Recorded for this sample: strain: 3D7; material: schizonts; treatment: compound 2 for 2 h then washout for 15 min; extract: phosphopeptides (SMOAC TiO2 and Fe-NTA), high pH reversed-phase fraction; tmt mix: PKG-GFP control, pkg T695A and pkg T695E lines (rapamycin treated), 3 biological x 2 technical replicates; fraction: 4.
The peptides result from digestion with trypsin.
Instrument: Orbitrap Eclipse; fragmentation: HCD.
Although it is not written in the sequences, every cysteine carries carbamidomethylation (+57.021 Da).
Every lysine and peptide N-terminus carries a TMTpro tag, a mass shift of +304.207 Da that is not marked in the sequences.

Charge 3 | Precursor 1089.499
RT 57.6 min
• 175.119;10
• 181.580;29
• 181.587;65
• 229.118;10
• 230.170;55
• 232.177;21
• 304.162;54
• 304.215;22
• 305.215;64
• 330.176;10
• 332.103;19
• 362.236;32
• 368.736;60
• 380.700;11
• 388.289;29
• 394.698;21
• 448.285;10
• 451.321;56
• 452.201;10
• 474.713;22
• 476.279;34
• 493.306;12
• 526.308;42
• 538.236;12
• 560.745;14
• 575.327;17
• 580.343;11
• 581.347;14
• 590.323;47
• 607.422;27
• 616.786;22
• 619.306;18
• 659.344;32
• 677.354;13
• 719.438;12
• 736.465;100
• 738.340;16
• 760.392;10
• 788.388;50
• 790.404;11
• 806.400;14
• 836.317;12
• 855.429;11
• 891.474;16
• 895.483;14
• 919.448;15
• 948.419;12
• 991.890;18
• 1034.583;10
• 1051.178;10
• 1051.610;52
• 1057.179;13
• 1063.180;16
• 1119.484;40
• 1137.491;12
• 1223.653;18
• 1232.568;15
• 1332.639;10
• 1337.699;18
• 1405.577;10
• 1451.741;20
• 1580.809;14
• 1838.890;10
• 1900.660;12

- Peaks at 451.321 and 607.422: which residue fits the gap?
  Difference 156.101, in line with arginine (R) (residue mass 156.101).

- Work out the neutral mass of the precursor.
  3265.475 Da, i.e. (m/z − 1.00728) × 3.

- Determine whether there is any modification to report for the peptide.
  Yes, the peptide has phosphorylation on S4.

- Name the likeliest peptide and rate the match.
  GNNS[Phospho]ECGNIVEEQNNGDSLDERK (confidence 0.99)

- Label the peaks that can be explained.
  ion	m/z
internal VE	229.118
y2²⁺	304.215
intact tag	305.215
internal CGN	332.103
b1	362.236
y3²⁺	368.736
a2	448.285
y1	451.321
b2	476.279
y6²⁺	526.308
b3	590.323
y2	607.422
b4-H3PO4	659.344
y3-NH3	719.438
y3	736.465
b5-H3PO4	788.388
y11²⁺	790.404
y13²⁺	919.448
b6-H3PO4	948.419
y6-NH3	1034.583
y6	1051.610
b8-H3PO4	1119.484
y8	1223.653
b9-H3PO4	1232.568
y9	1337.699
y10	1451.741